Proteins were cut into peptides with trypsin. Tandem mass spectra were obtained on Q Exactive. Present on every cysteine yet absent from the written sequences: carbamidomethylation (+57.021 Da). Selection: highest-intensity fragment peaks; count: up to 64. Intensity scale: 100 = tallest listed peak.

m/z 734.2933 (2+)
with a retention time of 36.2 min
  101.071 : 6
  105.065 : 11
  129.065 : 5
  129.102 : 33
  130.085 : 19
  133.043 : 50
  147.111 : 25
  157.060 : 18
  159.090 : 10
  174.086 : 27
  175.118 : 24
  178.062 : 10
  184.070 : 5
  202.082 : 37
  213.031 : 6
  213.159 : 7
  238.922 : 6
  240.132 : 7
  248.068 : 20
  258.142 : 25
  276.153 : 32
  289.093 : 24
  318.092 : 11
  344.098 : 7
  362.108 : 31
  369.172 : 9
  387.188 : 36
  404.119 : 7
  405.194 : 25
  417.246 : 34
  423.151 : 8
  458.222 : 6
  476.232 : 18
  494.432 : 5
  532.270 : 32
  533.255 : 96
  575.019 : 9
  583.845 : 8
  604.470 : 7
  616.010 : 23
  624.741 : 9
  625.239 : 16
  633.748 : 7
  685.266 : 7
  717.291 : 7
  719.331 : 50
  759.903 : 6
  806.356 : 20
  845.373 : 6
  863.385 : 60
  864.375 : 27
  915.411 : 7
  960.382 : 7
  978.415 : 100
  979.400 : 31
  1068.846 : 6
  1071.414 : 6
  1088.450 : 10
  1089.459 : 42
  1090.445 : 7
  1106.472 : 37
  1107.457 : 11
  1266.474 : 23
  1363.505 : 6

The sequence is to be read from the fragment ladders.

Precursor m/z 734.2933 at 2+ works out to 1466.572 Da neutral mass.

For the y series, read from the C-terminus and start from water plus a proton (19.018):
y1 147.111: +128.093 = K
y2 276.153: +129.042 = E
y3 405.194: +129.041 = E
y4 476.232: +71.038 = A
y5 533.255: +57.023 = G
y6 719.331: +186.076 = W
y7 806.356: +87.025 = S
y8 863.385: +57.029 = G
y9 978.415: +115.030 = a mass that would fit D
y10 1106.472: +128.057 = Q
Spacing between the final y ion and MH+: 361.11 = residues not identified by this step

b ions, from the N-terminus, starting at a proton (1.007):
b2 202.082: +201.075 = a gap that may be N + S (this step gives no order)
b3 362.108: +160.026 = C(+57.02)

Partial sequence: <gap 201.075>CQ<gap 115.030>GSWGAEEK.

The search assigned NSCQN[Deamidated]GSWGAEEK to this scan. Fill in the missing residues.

201.075: NS, 201.075 by calculation
115.030: N[Deamidated], 115.027 by calculation
Its calculated mass is 1466.573 Da, and the precursor gives 1466.572.

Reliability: 0.99
Peak assignments:
147.111: y1
276.153: y2
405.194: y3
476.232: y4
533.255: y5
719.331: y6
806.356: y7
863.385: y8
978.415: y9
1106.472: y10
1266.474: y11
633.748: y11++
202.082: b2
362.108: b3
129.102: y1-H2O
130.085: y1-NH3
258.142: y2-H2O
387.188: y3-H2O
458.222: y4-H2O
845.373: y8-H2O
960.382: y9-H2O
1088.450: y10-H2O
1089.459: y10-NH3
624.741: y11-H2O++
625.239: y11-NH3++
184.070: b2-H2O
344.098: b3-H2O
174.086: a2
129.065: internal-GA
248.068: internal-SC
289.093: internal-CQ
404.119: internal-CQN[Deamidated]
101.071: Imm-Q
133.043: Imm-C(cam)
159.090: Imm-W